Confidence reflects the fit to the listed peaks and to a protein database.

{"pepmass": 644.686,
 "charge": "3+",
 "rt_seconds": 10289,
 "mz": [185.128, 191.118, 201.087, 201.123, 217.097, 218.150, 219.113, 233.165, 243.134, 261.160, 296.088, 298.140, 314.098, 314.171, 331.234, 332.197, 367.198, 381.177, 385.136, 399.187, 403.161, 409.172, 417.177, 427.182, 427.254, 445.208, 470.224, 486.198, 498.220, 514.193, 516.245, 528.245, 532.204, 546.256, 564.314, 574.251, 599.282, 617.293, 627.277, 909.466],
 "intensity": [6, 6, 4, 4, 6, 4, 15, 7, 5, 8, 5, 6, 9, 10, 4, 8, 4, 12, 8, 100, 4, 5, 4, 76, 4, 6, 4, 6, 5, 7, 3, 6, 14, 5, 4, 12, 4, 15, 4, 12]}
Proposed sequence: IGPNSIIQTVGALETAYGK
Chance of being right: 60%
Other possibilities: other, 40%
Precursor neutral mass: 1931.036 Da
Peaks accounted for:
367.198,y3
909.466,y9
564.314,b6-H2O

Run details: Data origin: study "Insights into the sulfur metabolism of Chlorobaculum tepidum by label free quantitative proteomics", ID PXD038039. This sample is of Chlorobaculum tepidum TLS origin. Sample details: material: whole cell lysate; time: 40 hours post incubation. Peptides were generated by digestion with trypsin. The method of fragmentation was HCD.